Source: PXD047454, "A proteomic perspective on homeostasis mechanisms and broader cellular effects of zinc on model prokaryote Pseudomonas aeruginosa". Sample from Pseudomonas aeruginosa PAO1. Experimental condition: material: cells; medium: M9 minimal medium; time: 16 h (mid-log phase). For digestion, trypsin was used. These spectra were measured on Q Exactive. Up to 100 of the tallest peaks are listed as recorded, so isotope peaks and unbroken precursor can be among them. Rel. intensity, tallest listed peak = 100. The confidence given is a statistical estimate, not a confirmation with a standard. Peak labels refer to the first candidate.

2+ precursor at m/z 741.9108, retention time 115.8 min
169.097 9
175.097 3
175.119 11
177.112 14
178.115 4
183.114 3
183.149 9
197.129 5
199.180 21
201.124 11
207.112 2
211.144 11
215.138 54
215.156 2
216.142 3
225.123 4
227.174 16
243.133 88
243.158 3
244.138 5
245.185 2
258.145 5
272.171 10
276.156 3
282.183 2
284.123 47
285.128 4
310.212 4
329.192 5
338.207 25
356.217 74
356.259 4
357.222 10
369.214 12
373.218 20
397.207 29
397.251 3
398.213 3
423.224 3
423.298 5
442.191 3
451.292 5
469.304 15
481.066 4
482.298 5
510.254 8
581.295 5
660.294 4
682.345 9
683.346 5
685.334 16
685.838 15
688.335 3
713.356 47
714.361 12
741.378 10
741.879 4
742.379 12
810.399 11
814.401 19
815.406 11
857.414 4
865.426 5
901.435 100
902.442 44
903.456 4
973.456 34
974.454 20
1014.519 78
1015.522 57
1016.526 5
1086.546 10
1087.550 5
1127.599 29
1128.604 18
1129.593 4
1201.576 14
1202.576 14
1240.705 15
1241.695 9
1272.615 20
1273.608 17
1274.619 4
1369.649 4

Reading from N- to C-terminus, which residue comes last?
R (arginine).

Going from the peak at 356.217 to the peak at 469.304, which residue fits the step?
Delta = 113.087; match: leucine or isoleucine (L/I) (residue mass 113.084).

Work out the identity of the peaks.
175.119 y1 +R, 272.171 y2 +P, 373.218 y3 +T, 713.356 y6 +PQD, 814.401 y7 +T, 901.435 y8 +S, 1014.519 y9 +I, 1127.599 y10 +I, 243.133 b2 +EI, 356.217 b3 +L, 469.304 b4 +I, 225.123 b2-H2O, 338.207 b3-H2O, 451.292 b4-H2O, 215.138 a2, 183.114 internal IS-H2O, 199.180 internal IL-CO, 201.124 internal IS, 227.174 internal IL, 442.191 internal TPQD, 216.142 a2 M+1, 244.138 b2 M+1, 357.222 b3 M+1, 714.361 y6 M+1, 815.406 y7 M+1, 902.442 y8 M+1, 1015.522 y9 M+1, 1016.526 y9 M+2, 1128.604 y10 M+1

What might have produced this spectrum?
EILIISTPQDTPR, confident

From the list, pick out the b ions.
b2, b3 and b4.